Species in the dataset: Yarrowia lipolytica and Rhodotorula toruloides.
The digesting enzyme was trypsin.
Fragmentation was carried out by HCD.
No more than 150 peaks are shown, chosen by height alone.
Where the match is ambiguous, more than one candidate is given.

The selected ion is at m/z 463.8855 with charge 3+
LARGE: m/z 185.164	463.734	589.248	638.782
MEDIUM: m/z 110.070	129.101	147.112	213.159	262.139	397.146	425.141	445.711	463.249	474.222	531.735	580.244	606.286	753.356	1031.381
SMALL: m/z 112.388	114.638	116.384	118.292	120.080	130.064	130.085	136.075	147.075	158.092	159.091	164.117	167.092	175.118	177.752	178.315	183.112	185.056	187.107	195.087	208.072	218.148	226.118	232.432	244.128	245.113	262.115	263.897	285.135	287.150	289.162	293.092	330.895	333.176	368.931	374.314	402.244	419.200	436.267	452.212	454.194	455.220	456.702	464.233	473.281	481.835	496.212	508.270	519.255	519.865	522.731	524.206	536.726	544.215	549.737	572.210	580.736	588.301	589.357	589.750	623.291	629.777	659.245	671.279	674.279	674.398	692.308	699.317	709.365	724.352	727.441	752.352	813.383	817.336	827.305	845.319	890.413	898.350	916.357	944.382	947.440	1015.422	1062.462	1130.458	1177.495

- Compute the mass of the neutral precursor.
  That works out to 1388.635 Da: (m/z − 1.00728) × 3.

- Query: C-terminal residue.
  It is lysine (K).

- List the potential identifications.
  LVDDGHFSWADK - 0.99

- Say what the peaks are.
  110.070 is H immonium, 120.080 is F immonium, 129.101 is y1-H2O, 130.085 is y1-NH3, 147.112 is y1, 159.091 is W immonium, 167.092 is y3²⁺, 185.164 is a2, 195.087 is int. GH, 213.159 is b2, 244.128 is y2-H2O, 245.113 is y2-NH3, 262.139 is y2, 285.135 is int. HF, 333.176 is y3, 425.141 is int. DDGH, 445.711 is y7²⁺, 474.222 is y8²⁺, 519.255 is y4, 522.731 is y9-H2O²⁺, 531.735 is y9²⁺, 580.244 is y10-H2O²⁺, 580.736 is y10-NH3²⁺, 589.248 is y10²⁺, 589.750 is y10²⁺+i, 606.286 is y5, 629.777 is y11-H2O²⁺, 638.782 is y11²⁺, 753.356 is y6, 890.413 is y7, 947.440 is y8, 1062.462 is y9, 1177.495 is y10

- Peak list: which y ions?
  y1, y2, y3, y4, y5, y6, y7, y8, y9, y10 and y11.

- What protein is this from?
  Beta-lactamase/transpeptidase-like protein (AAT19DRAFT_13295, A0A2T0AE53, Rhodotorula toruloides), residues 104 to 115; number of other genes with the same peptide: 1.